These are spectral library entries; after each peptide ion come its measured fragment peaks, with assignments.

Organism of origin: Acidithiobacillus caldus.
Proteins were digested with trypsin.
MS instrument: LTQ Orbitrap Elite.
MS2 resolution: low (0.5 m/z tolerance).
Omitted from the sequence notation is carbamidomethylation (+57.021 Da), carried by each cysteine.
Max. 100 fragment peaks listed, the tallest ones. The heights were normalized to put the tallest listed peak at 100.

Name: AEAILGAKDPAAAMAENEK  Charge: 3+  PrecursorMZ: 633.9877
```
moz: 201.1 | height: 2 | assignment: b2
moz: 221.0 | height: 2
moz: 227.0 | height: 1
moz: 237.1 | height: 2
moz: 238.0 | height: 1
moz: 264.1 | height: 2
moz: 272.1 | height: 7 | assignment: b3
moz: 329.1 | height: 3
moz: 345.2 | height: 2
moz: 357.2 | height: 6 | assignment: a4
moz: 361.1 | height: 11 | assignment: y6(2+)
moz: 385.2 | height: 16 | assignment: b4
moz: 390.2 | height: 7 | assignment: y3
moz: 396.6 | height: 5 | assignment: y7(2+)
moz: 426.3 | height: 4 | assignment: b9-H2O(2+)
moz: 432.7 | height: 4
moz: 453.7 | height: 3
moz: 455.3 | height: 5
moz: 483.3 | height: 6
moz: 498.3 | height: 21 | assignment: b5
moz: 505.3 | height: 5
moz: 516.7 | height: 10 | assignment: y10(2+)
moz: 519.3 | height: 37 | assignment: y4
moz: 554.8 | height: 35 | assignment: b12(2+)
moz: 555.3 | height: 20 | assignment: b6
moz: 581.7 | height: 19
moz: 590.3 | height: 100
moz: 590.8 | height: 30 | assignment: b13(2+)
moz: 591.3 | height: 23
moz: 616.3 | height: 14
moz: 625.8 | height: 20
moz: 626.3 | height: 21 | assignment: b7
moz: 655.9 | height: 18 | assignment: b14(2+)
moz: 691.4 | height: 19 | assignment: b15(2+)
moz: 701.8 | height: 45 | assignment: y14(2+)
moz: 702.4 | height: 40
moz: 702.8 | height: 17
moz: 721.3 | height: 45 | assignment: y6
moz: 730.4 | height: 14
moz: 758.4 | height: 31 | assignment: y15(2+)
moz: 758.9 | height: 22
moz: 772.0 | height: 7
moz: 772.5 | height: 11
moz: 792.4 | height: 38 | assignment: y7
moz: 793.4 | height: 12 | assignment: y7 isotope
moz: 831.4 | height: 11
moz: 836.5 | height: 10
moz: 837.4 | height: 17
moz: 863.4 | height: 21 | assignment: y8
moz: 872.0 | height: 13
moz: 872.5 | height: 12
moz: 924.7 | height: 2
moz: 925.4 | height: 2
moz: 940.6 | height: 2
moz: 943.4 | height: 2
moz: 975.5 | height: 1
moz: 981.4 | height: 2
moz: 1022.6 | height: 4
moz: 1023.5 | height: 3
moz: 1029.5 | height: 4
moz: 1031.6 | height: 3
moz: 1037.5 | height: 11 | assignment: b11
moz: 1038.5 | height: 7 | assignment: b11 isotope
moz: 1051.6 | height: 3
moz: 1108.5 | height: 5 | assignment: b12
moz: 1109.7 | height: 2 | assignment: b12 isotope
moz: 1121.6 | height: 2
moz: 1179.6 | height: 5 | assignment: b13
```
Assignment confidence: 99%

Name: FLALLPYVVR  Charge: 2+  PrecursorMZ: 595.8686
```
moz: 233.1 | height: 11 | assignment: a2
moz: 261.2 | height: 12 | assignment: b2
moz: 288.2 | height: 1
moz: 298.2 | height: 1
moz: 303.1 | height: 1
moz: 332.2 | height: 20 | assignment: b3
moz: 371.2 | height: 1
moz: 399.2 | height: 2
moz: 400.3 | height: 2
moz: 417.3 | height: 8 | assignment: a4
moz: 429.3 | height: 2
moz: 429.8 | height: 1
moz: 445.3 | height: 29 | assignment: b4
moz: 465.8 | height: 2 | assignment: y8(2+)
moz: 474.4 | height: 2
moz: 496.3 | height: 2
moz: 513.4 | height: 3
moz: 530.4 | height: 17 | assignment: a5
moz: 545.4 | height: 6
moz: 557.3 | height: 4
moz: 558.4 | height: 72 | assignment: b5
moz: 559.4 | height: 4 | assignment: b5 isotope
moz: 586.3 | height: 9
moz: 586.9 | height: 8
moz: 589.4 | height: 4
moz: 633.5 | height: 100 | assignment: y5
moz: 634.4 | height: 6 | assignment: y5 isotope
moz: 669.8 | height: 4
moz: 670.1 | height: 4
moz: 670.5 | height: 3
moz: 670.8 | height: 2
moz: 673.5 | height: 5
moz: 674.5 | height: 3
moz: 732.5 | height: 2
moz: 746.6 | height: 47 | assignment: y6
moz: 747.5 | height: 5 | assignment: y6 isotope
moz: 754.0 | height: 2
moz: 754.5 | height: 2
moz: 762.5 | height: 5
moz: 763.0 | height: 3
moz: 778.0 | height: 3
moz: 826.6 | height: 2
moz: 827.1 | height: 1
moz: 828.1 | height: 8
moz: 828.6 | height: 5
moz: 859.6 | height: 17 | assignment: y7
moz: 860.6 | height: 3 | assignment: y7 isotope
moz: 887.5 | height: 1
moz: 888.5 | height: 1
moz: 917.6 | height: 2 | assignment: b8
moz: 930.7 | height: 54 | assignment: y8
moz: 931.6 | height: 6 | assignment: y8 isotope
moz: 1016.7 | height: 1 | assignment: b9
```
Assignment confidence: 99%

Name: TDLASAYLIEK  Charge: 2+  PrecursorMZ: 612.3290
```
moz: 184.0 | height: 2
moz: 185.0 | height: 3
moz: 188.0 | height: 2
moz: 189.0 | height: 1
moz: 192.1 | height: 4
moz: 195.0 | height: 3
moz: 199.9 | height: 1
moz: 201.0 | height: 2
moz: 211.0 | height: 2
moz: 213.0 | height: 8
moz: 214.0 | height: 5
moz: 215.0 | height: 2
moz: 217.0 | height: 5 | assignment: b2
moz: 218.1 | height: 3
moz: 225.1 | height: 2
moz: 226.2 | height: 2
moz: 227.0 | height: 3
moz: 228.1 | height: 2
moz: 233.1 | height: 4
moz: 239.9 | height: 1
moz: 240.1 | height: 2
moz: 244.1 | height: 4
moz: 245.0 | height: 2
moz: 247.1 | height: 4
moz: 261.1 | height: 10
moz: 265.1 | height: 6
moz: 268.1 | height: 8
moz: 270.1 | height: 16
moz: 304.2 | height: 6
moz: 325.2 | height: 5
moz: 330.2 | height: 16 | assignment: b3
moz: 333.7 | height: 11
moz: 355.2 | height: 16
moz: 356.2 | height: 10
moz: 383.2 | height: 48 | assignment: b4-H2O
moz: 384.2 | height: 16 | assignment: b4-H2O isotope
moz: 389.3 | height: 8 | assignment: y3
moz: 401.1 | height: 18 | assignment: b4
moz: 427.2 | height: 12
moz: 427.7 | height: 13
moz: 475.8 | height: 12
moz: 476.3 | height: 22
moz: 476.8 | height: 12
moz: 488.2 | height: 12 | assignment: b5
moz: 489.8 | height: 28
moz: 490.3 | height: 48
moz: 490.7 | height: 29
moz: 496.2 | height: 14
moz: 541.3 | height: 28 | assignment: b6-H2O
moz: 543.8 | height: 33
moz: 544.3 | height: 19
moz: 557.8 | height: 45
moz: 594.3 | height: 47
moz: 597.7 | height: 54
moz: 600.3 | height: 74
moz: 600.6 | height: 89
moz: 601.0 | height: 41
moz: 602.8 | height: 38
moz: 603.3 | height: 49 | assignment: precursor-H2O(2+)
moz: 661.3 | height: 21
moz: 665.4 | height: 27 | assignment: y5
moz: 668.9 | height: 50
moz: 669.3 | height: 38
moz: 718.4 | height: 47
moz: 719.4 | height: 45
moz: 720.4 | height: 26
moz: 725.4 | height: 88
moz: 725.9 | height: 100
moz: 726.4 | height: 39
moz: 736.4 | height: 32 | assignment: y6
moz: 760.1 | height: 38
moz: 786.9 | height: 80
moz: 787.4 | height: 82
moz: 791.5 | height: 24
moz: 810.5 | height: 24
moz: 823.5 | height: 66 | assignment: y7
moz: 823.9 | height: 27
moz: 824.5 | height: 26
moz: 851.5 | height: 21
moz: 853.4 | height: 34
moz: 854.5 | height: 27
moz: 882.4 | height: 15
moz: 894.5 | height: 31 | assignment: y8
moz: 948.5 | height: 5 | assignment: b9
moz: 951.6 | height: 7
moz: 976.4 | height: 18
moz: 978.6 | height: 9
moz: 979.5 | height: 16
moz: 980.5 | height: 8
moz: 998.6 | height: 5
moz: 1007.6 | height: 31 | assignment: y9
moz: 1008.6 | height: 9 | assignment: y9 isotope
moz: 1025.6 | height: 4
moz: 1059.5 | height: 3 | assignment: b10-H2O
moz: 1077.4 | height: 2
moz: 1077.6 | height: 4 | assignment: b10
moz: 1079.6 | height: 2
moz: 1093.7 | height: 2
moz: 1094.5 | height: 8
moz: 1123.6 | height: 2
```
Assignment confidence: 99%

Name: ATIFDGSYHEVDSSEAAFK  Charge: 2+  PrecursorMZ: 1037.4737
```
moz: 294.1 | height: 6 | assignment: y2
moz: 365.2 | height: 9 | assignment: y3
moz: 400.3 | height: 4
moz: 436.3 | height: 24 | assignment: y4
moz: 438.4 | height: 4
moz: 445.1 | height: 3
moz: 446.2 | height: 4
moz: 456.2 | height: 5
moz: 474.2 | height: 6
moz: 484.3 | height: 4
moz: 500.2 | height: 8
moz: 508.3 | height: 4
moz: 530.3 | height: 6 | assignment: b5-H2O
moz: 550.3 | height: 6
moz: 565.4 | height: 7 | assignment: y5
moz: 568.4 | height: 8
moz: 574.2 | height: 12
moz: 578.3 | height: 7
moz: 610.4 | height: 8 | assignment: y11(2+)
moz: 610.9 | height: 15
moz: 652.4 | height: 11 | assignment: y6
moz: 675.4 | height: 11 | assignment: b7-NH3
moz: 680.5 | height: 8
moz: 680.9 | height: 20
moz: 681.3 | height: 10
moz: 681.6 | height: 15
moz: 690.4 | height: 11
moz: 739.5 | height: 100 | assignment: y7
moz: 740.5 | height: 41 | assignment: y7 isotope
moz: 763.9 | height: 80 | assignment: y14(2+)
moz: 764.9 | height: 19
moz: 766.6 | height: 19
moz: 767.0 | height: 28
moz: 793.7 | height: 16
moz: 794.5 | height: 19
moz: 821.9 | height: 25
moz: 837.5 | height: 24 | assignment: b8-H2O or y8-NH3
moz: 846.8 | height: 16
moz: 854.4 | height: 57 | assignment: y8
moz: 855.5 | height: 38
moz: 895.0 | height: 38 | assignment: y16(2+)
moz: 895.5 | height: 73
moz: 896.0 | height: 32
moz: 936.6 | height: 20 | assignment: y9-NH3
moz: 951.6 | height: 24 | assignment: y17(2+)
moz: 953.5 | height: 57 | assignment: y9
moz: 954.5 | height: 29 | assignment: y9 isotope
moz: 992.5 | height: 35 | assignment: b9
moz: 994.6 | height: 29
moz: 1019.6 | height: 38
moz: 1020.1 | height: 21
moz: 1020.6 | height: 63
moz: 1028.5 | height: 52 | assignment: precursor-H2O(2+)
moz: 1029.0 | height: 46
moz: 1082.6 | height: 77 | assignment: y10
moz: 1083.6 | height: 34 | assignment: y10 isotope
moz: 1084.6 | height: 15
moz: 1088.7 | height: 6
moz: 1121.5 | height: 32 | assignment: b10
moz: 1122.5 | height: 12 | assignment: b10 isotope
moz: 1122.8 | height: 9
moz: 1135.6 | height: 5
moz: 1201.6 | height: 9 | assignment: y11-H2O
moz: 1202.6 | height: 8
moz: 1219.6 | height: 89 | assignment: y11
moz: 1220.6 | height: 89 | assignment: b11
moz: 1221.7 | height: 49 | assignment: b11 isotope
moz: 1317.6 | height: 9 | assignment: b12-H2O
moz: 1318.6 | height: 7 | assignment: b12-H2O isotope
moz: 1331.1 | height: 5
moz: 1335.7 | height: 90 | assignment: b12
moz: 1336.6 | height: 50 | assignment: b12 isotope
moz: 1361.7 | height: 15
moz: 1382.8 | height: 18 | assignment: y12
moz: 1383.4 | height: 6
moz: 1383.8 | height: 10
moz: 1384.8 | height: 8
moz: 1469.7 | height: 10 | assignment: y13
moz: 1470.8 | height: 13
moz: 1509.7 | height: 9 | assignment: b14
moz: 1510.7 | height: 4 | assignment: b14 isotope
moz: 1526.8 | height: 41 | assignment: y14
moz: 1527.8 | height: 50
moz: 1528.8 | height: 8
moz: 1533.8 | height: 6
moz: 1620.8 | height: 9 | assignment: b15-H2O
moz: 1621.7 | height: 6 | assignment: b15-H2O isotope
moz: 1638.7 | height: 22 | assignment: b15
moz: 1639.8 | height: 3 | assignment: b15 isotope
moz: 1641.7 | height: 26 | assignment: y15
moz: 1642.6 | height: 4 | assignment: y15 isotope
moz: 1643.7 | height: 8
moz: 1709.7 | height: 29 | assignment: b16
moz: 1780.8 | height: 30 | assignment: b17
moz: 1781.9 | height: 19 | assignment: b17 isotope
moz: 1782.8 | height: 7
moz: 1789.8 | height: 11
moz: 1790.7 | height: 10
moz: 1901.9 | height: 4 | assignment: y17
moz: 1947.8 | height: 4
```
Assignment confidence: 99%